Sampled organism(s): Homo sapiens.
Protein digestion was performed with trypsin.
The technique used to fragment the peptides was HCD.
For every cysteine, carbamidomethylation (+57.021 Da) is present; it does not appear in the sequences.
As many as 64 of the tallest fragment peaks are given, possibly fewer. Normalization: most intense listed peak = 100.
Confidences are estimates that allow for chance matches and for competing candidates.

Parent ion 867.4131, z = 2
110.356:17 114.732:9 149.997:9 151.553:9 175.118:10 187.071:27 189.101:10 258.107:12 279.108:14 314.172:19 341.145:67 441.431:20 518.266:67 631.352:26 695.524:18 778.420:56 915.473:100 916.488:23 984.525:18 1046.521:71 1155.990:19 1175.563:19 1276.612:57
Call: DAATVTQ(deam)MHFLTGQGR (secure)
Cleavages seen: 10 of 15
Protein: Lethal(2) giant larvae protein homolog 1 (LLGL1, Q15334)
Residues: 74-89
Organism: Homo sapiens
Measured neutral mass: 1732.812 Da
Assignments: y1 = 175.118, b2 = 187.071, b3 = 258.107, b4-H2O = 341.145, y5 = 518.266, y6 = 631.352, y7 = 778.420, y8 = 915.473, y9 = 1046.521, y10 = 1175.563, y11 = 1276.612